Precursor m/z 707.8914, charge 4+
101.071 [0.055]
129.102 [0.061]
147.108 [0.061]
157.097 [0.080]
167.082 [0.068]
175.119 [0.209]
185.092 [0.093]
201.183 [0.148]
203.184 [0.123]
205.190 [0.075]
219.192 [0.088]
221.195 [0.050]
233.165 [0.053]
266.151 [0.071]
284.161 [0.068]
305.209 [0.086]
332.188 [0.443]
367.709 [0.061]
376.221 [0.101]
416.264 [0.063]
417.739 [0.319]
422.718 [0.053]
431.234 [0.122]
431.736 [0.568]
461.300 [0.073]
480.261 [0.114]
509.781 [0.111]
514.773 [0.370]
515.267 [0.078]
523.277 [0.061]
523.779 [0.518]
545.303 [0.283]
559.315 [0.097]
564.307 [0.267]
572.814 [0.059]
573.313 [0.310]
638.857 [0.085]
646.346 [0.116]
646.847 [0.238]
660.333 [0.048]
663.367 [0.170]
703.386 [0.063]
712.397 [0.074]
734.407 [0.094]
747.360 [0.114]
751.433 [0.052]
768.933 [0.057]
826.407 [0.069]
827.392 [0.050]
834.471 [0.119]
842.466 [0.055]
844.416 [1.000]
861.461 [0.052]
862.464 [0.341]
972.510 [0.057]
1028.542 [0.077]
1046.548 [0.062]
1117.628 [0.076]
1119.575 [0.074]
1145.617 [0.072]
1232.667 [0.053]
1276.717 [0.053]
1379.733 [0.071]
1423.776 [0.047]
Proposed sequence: [+304.2054]-RSDAQPSVFLFK[+304.2054]PSDEQLR
Match confidence: 99%
Other candidates: none close
Formula: C112[13C]14H202N34[15N]2O37
Monoisotopic mass: 2827.5442 Da
Precursor mass error: -2.7 ppm
Share of listed intensity explained: 77%
Backbone bonds with an ion: 15 of 18
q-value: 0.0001
Taxon: Capra hircus
Residues the ladder does not order: R1-D3, Q17-L18
Fragment annotation:
101.071 [0.055] [imm(Q)]
129.102 [0.061] [?]
147.108 [0.061] [?]
157.097 [0.080] [internal-PS-CO]
167.082 [0.068] [internal-PS-H2O]
175.119 [0.209] [y1]
185.092 [0.093] [internal-PS]
201.183 [0.148] [?]
203.184 [0.123] [?]
205.190 [0.075] [?]
219.192 [0.088] [?]
221.195 [0.050] [?]
233.165 [0.053] [?]
266.151 [0.071] [internal-PSV-H2O]
284.161 [0.068] [internal-PSV]
305.209 [0.086] [?]
332.188 [0.443] [b3++]
367.709 [0.061] [b4++]
376.221 [0.101] [?]
416.264 [0.063] [y3]
417.739 [0.319] [?]
422.718 [0.053] [y7++]
431.234 [0.122] [?]
431.736 [0.568] [b5++]
461.300 [0.073] [?]
480.261 [0.114] [b6++]
509.781 [0.111] [?]
514.773 [0.370] [b7-H2O++]
515.267 [0.078] [b7-NH3++]
523.277 [0.061] [?]
523.779 [0.518] [b7++]
545.303 [0.283] [y4]
559.315 [0.097] [?]
564.307 [0.267] [b8-H2O++]
572.814 [0.059] [?]
573.313 [0.310] [b8++]
638.857 [0.085] [y8++]
646.346 [0.116] [b3-NH3]
646.847 [0.238] [b9++]
660.333 [0.048] [y5]
663.367 [0.170] [b3]
703.386 [0.063] [b10++]
712.397 [0.074] [y9++]
734.407 [0.094] [b4]
747.360 [0.114] [y6]
751.433 [0.052] [?]
768.933 [0.057] [y10++]
826.407 [0.069] [y7-H2O]
827.392 [0.050] [y7-NH3]
834.471 [0.119] [a5]
842.466 [0.055] [y11++]
844.416 [1.000] [y7]
861.461 [0.052] [?]
862.464 [0.341] [b5]
972.510 [0.057] [?]
1028.542 [0.077] [b7-H2O]
1046.548 [0.062] [b7]
1117.628 [0.076] [a8]
1119.575 [0.074] [?]
1145.617 [0.072] [b8]
1232.667 [0.053] [?]
1276.717 [0.053] [y8]
1379.733 [0.071] [?]
1423.776 [0.047] [y9]

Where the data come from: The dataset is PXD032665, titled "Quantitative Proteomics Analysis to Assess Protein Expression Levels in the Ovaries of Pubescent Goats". The sample comes from Capra hircus. Experimental condition: strain: Anhui white goat; material: ovary; itraq mix: prepubertal and pubertal ovaries. The enzyme used for digestion was trypsin. The spectra were recorded on Q Exactive HF.